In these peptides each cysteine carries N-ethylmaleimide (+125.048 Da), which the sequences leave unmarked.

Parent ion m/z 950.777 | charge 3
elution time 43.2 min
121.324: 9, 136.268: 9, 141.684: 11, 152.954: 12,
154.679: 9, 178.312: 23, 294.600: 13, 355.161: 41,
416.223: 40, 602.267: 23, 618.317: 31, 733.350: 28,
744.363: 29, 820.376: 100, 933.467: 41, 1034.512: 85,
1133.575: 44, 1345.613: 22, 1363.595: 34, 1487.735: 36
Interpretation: LASSNEPSSSSSASAPEQVTISDTTPSGR (high)
Mods: none; Monoisotopic mass: 2849.3163 Da; Share of listed intensity explained: 86%; Protein: 3,4-dihydroxy-2-butanone 4-phosphate synthase (FGENESH: predicted gene_9.352, A0A0K3CL10); Species: Rhodotorula toruloides; Observed mass: 2849.309 Da; Residues the ladder does not order: L1-E6, P7-A15, P16-Q18, P26-R29
Peaks accounted for: 416.223 (y(4)), 618.317 (y(6)), 733.350 (y(7)), 820.376 (y(8)), 933.467 (y(9)), 1034.512 (y(10)), 1133.575 (y(11)), 1487.735 (y(14)), 744.363 (y(14)^2+), 602.267 (b(6)), 1363.595 (b(15)), 1345.613 (b(15)-H2O), 355.161 (int. PEQ)

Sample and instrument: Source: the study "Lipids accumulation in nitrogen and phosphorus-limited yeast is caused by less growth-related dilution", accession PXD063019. Organisms in this study: Yarrowia lipolytica and Rhodotorula toruloides. Sample conditions: strain: IFO0880; material: cells; method: label-free data-dependent acquisition, Orbitrap Fusion Lumos. Protease for the digest: trypsin. Fragmented by HCD.